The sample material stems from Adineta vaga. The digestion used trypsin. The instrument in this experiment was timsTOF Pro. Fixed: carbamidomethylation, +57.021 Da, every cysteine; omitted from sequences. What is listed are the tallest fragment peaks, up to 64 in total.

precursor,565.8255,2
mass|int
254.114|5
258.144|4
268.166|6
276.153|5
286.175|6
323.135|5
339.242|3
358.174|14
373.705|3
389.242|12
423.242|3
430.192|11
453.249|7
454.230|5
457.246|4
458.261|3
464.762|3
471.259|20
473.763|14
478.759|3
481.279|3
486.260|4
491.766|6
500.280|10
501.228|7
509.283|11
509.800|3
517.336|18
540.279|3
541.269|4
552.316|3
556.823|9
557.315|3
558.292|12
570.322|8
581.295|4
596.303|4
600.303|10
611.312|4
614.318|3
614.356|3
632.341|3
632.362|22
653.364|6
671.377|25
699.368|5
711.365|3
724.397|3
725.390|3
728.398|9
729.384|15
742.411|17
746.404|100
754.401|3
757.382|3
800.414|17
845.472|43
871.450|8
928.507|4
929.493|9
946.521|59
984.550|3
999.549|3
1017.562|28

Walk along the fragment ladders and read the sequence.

For precursor m/z 565.8255 and charge 2+: neutral mass 1129.636 Da.

Starting from water plus a proton (19.018), the y series reads from the C-terminus:
y2 276.153: +257.135 = a gap that fits A + W, or E + K, or R + T (order open)
y3 389.242: +113.089 = L/I
y4 517.336: +128.094 = K
y5 632.362: +115.026 = D
y6 746.404: +114.042 = N
y7 845.472: +99.068 = V
y8 946.521: +101.049 = T
y9 1017.562: +71.041 = A
Gap from the last y ion to MH+: 113.08 = L/I

The b series goes from the N-terminus, and its starting value is a proton (1.007):
b? 286.175: +285.168 = a gap that fits V + W (order open)
b? 614.318: +328.143 = a stretch of undetermined residues
b? 742.411: +128.093 = K
b? 984.550: +242.139 = a gap that fits E + L/I, or K + N (order open)
Going from the last b ion to the whole peptide (MH+ minus water): 128.08 = K

Joining the ladders at b 984.550 and y 276.153: 129.05 = E

Answer: the peptide is LATVNDKIEK, with calculated mass 1129.634 Da. Caveat: nothing in these steps tells L from I.

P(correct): 0.99
Fragment matches:
* 746.404 = y6
* 946.521 = y8
* 845.472 = y7
* 1017.562 = y9
* 632.362 = y5
* 471.259 = int NDKI
* 517.336 = y4
* 742.411 = b7
* 729.384 = y6-NH3
* 358.174 = int NDK
* 473.763 = y8++
* 389.242 = y3
* 509.283 = y9++
* 430.192 = int TVND
* 500.280 = y9-H2O++
* 556.823 = precursor-H2O++
* 929.493 = y8-NH3
* 728.398 = y6-H2O
* 268.166 = b3-H2O
* 286.175 = b3
* 276.153 = y2
* 928.507 = y8-H2O
* 258.144 = y2-H2O
* 596.303 = b6-H2O
* 423.242 = y7++
* 557.315 = precursor-NH3++
* 614.356 = y5-H2O
* 481.279 = b5-H2O
* 373.705 = y6++
* 725.390 = b7-NH3
* 464.762 = y8-H2O++
* 999.549 = y9-H2O
* 724.397 = b7-H2O
* 984.550 = b9
* 614.318 = b6